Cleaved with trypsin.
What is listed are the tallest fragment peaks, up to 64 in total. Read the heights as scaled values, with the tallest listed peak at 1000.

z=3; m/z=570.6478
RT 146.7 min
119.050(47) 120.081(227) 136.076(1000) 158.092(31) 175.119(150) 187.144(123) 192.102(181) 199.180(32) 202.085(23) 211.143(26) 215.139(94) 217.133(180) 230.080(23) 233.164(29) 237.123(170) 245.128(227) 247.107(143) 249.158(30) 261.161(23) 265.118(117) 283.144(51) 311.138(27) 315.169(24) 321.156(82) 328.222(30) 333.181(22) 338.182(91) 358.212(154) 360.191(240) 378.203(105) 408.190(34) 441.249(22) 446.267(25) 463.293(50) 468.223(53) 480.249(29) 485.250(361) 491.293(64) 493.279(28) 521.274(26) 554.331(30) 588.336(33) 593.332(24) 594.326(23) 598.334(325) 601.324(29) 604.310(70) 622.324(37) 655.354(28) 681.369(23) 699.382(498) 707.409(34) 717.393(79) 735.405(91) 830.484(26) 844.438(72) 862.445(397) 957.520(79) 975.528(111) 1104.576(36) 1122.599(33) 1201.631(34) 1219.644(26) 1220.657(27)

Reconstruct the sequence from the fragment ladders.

Converting the precursor at m/z 570.6478 (3+) to neutral mass gives 1708.922 Da.

Beginning at water plus a proton (19.018), read the y ions from the C-terminus:
y1 175.119: +156.101 = R
y2 338.182: +163.063 = Y
y3 485.250: +147.068 = F
y4 598.334: +113.084 = L/I
y5 699.382: +101.048 = T
y6 862.445: +163.063 = Y
y7 975.528: +113.083 = L/I
y8 1122.599: +147.071 = F
y9 1219.644: +97.045 = P
Last y ion to whole peptide (MH+): 490.28 = an unresolved gap

Here is the b series, read from the N-terminus and starting from a proton (1.007):
b2 265.118: +264.111 = tentatively T + Y, order unknown
b3 378.203: +113.085 = L/I
b5 588.336: +210.133 = tentatively L/I + P, order unknown
b6 735.405: +147.069 = F

Across the two ladders, b 378.203 to the complement of y 1219.644: 113.09 = L/I

Putting the steps together: <264.111>LLPFLYTLFYR. This is not a full sequence. L is written for L/I.

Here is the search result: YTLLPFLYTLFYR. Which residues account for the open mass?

264.111 = YT (calculated 264.111)
Whole peptide: calculated 1708.923 Da, measured 1708.922.

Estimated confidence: 99%
Identified fragments:
  136.076 Y immonium
  699.382 y5
  862.445 y6
  485.250 y3
  598.334 y4
  360.191 b3-H2O
  120.081 F immonium
  245.128 PF internal
  217.133 PF-CO internal
  237.123 a2
  358.212 LPF internal
  175.119 y1
  247.107 b2-H2O
  187.144 TL-CO internal
  265.118 b2
  975.528 y7
  378.203 b3
  215.139 TL internal
  338.182 y2
  735.405 b6
  321.156 y2-NH3
  717.393 b6-H2O
  957.520 y7-H2O
  844.438 y6-H2O
  468.223 y3-NH3
  283.144 FY-CO internal
  622.324 PFLYT internal
  707.409 a6
  1201.631 y9-H2O
  1122.599 y8
  588.336 b5
  158.092 y1-NH3
  328.222 TLL internal
  233.164 FL-CO internal
  601.324 y9-H2O++
  311.138 FY internal
  1220.657 y9 13C
  521.274 PFLY internal
  830.484 b7-H2O
  1219.644 y9
  211.143 LP internal
  261.161 FL internal
  681.369 y5-H2O